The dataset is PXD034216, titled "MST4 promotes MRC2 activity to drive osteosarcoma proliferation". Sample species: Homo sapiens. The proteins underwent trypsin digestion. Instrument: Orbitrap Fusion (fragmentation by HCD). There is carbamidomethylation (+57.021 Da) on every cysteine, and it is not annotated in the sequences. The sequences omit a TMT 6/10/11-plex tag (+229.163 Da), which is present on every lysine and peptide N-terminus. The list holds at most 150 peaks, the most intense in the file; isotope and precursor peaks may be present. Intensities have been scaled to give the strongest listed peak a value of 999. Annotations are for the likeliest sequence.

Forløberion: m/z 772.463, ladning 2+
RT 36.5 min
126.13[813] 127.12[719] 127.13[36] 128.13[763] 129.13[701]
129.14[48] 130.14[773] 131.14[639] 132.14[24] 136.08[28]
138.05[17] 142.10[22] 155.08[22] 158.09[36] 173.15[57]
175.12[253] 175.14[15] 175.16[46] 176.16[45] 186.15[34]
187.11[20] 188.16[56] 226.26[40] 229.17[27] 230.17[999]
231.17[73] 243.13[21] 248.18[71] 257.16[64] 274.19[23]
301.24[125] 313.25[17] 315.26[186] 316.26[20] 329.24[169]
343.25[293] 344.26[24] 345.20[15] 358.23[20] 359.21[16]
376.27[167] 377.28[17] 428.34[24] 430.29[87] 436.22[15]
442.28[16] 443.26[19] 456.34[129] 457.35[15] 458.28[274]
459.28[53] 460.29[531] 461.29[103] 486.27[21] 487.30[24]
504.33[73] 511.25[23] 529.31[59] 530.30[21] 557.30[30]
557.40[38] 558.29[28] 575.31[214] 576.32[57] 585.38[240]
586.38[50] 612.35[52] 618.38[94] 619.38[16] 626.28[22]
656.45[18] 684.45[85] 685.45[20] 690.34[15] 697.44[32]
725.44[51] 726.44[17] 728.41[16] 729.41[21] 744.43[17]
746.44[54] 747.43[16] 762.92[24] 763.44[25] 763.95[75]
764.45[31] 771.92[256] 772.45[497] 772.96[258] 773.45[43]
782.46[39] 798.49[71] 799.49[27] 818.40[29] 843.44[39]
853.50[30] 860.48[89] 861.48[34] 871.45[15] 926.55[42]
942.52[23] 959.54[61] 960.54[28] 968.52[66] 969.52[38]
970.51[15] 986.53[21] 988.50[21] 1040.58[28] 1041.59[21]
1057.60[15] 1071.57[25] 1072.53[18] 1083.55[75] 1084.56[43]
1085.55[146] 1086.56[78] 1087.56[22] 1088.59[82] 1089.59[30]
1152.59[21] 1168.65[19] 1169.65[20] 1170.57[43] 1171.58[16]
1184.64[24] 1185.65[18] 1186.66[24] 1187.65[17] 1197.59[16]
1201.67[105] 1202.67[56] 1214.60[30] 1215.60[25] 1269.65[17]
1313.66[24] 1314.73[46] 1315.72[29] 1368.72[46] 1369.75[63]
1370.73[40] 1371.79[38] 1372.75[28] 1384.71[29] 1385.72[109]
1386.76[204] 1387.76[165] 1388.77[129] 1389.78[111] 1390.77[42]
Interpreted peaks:
y1 +K	376.27
y2 +Q	504.33
y3 +N	618.38
y4 +Q	746.44
y5 +N	860.48
y6 +V	959.54
y7 +E	1088.59
y8 +I	1201.67
b1 +I	343.25
b2 +I	456.34
b3 +E	585.38
b4 +V	684.45
b5 +N	798.49
b6 +Q	926.55
b7 +N	1040.58
b8 +Q	1168.65
y2-NH3	487.30
y4-NH3	729.41
y5-NH3	843.44
y6-NH3	942.52
y7-NH3	1071.57
y8-NH3	1184.64
a1	315.26
a2	428.34
a4	656.45
prec-NH3^2+	763.95
intact tag	230.17
tag reporter	126.13
tag reporter	127.12
tag reporter	127.13
tag reporter	128.13
tag reporter	129.13
tag reporter	129.14
tag reporter	130.14
tag reporter	131.14
tag reporter iso1	132.14
intact tag iso1	231.17
a1 iso1	316.26
b1 iso1	344.26
y1 iso1	377.28
b3 iso1	586.38
y3 iso1	619.38
b4 iso1	685.45
y4 iso1	747.43
prec-NH3^2+ iso1	764.45
b5 iso1	799.49
y5 iso1	861.48
y6 iso1	960.54
b7 iso1	1041.59
y7 iso1	1089.59
b8 iso1	1169.65
y8-NH3 iso1	1185.65
y8-NH3 iso2	1186.66
y8-NH3 iso3	1187.65
y8 iso1	1202.67
ID: IIEVNQNQK 0.99
Mods: only the fixed ones
Monoisotopic mass: 1542.9135 Da
Matched intensity: 57%
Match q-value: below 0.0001
Species: Homo sapiens
Residues the ladder does not order: none